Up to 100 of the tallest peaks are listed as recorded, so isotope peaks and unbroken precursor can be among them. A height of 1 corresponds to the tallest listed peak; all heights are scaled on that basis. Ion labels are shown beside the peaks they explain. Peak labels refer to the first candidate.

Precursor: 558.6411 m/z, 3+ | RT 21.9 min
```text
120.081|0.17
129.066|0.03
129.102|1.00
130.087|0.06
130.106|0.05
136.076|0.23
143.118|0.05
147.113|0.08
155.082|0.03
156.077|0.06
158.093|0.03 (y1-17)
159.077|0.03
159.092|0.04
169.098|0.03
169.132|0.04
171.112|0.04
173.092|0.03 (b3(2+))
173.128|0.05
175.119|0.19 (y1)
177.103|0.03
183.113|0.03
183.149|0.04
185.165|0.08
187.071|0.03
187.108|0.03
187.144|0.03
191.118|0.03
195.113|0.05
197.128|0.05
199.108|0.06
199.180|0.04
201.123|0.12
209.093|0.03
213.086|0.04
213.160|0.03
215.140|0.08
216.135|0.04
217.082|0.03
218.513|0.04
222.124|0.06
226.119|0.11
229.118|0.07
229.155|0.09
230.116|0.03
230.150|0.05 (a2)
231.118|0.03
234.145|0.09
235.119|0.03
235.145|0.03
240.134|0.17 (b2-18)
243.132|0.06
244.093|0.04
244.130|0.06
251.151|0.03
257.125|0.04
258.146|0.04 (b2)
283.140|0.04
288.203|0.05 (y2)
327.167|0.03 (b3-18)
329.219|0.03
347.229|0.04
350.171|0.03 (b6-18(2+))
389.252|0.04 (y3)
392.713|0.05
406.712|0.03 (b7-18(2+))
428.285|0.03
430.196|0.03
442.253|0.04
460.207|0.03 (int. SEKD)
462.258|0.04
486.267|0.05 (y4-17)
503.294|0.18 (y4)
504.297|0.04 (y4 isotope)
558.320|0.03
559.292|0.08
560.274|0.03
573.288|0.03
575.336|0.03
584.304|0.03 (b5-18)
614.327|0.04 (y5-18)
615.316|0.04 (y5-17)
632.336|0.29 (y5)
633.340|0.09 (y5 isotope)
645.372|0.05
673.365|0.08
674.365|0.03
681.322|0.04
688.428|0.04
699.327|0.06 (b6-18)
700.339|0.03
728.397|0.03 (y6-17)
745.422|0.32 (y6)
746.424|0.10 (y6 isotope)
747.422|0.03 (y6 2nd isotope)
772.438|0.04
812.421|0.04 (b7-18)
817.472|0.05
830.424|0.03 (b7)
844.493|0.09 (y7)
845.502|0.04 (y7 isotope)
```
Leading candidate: EKSEKDIVLENTLR
Reliability: 99%
Mods: none
Chemical formula: C71H124N20O26
Calculated monoisotopic mass: 1672.8996 Da
Protein: Glc8 protein (AA0117_g9454, A0A177D4B8)
Location: 56-69
Precursor neutral mass: 1672.901 Da

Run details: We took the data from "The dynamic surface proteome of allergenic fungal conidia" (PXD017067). Recorded for this sample: organism: Alternaria alternata; material: resting conidia. Enzyme used for proteolysis: trypsin. Acquired on Q Exactive.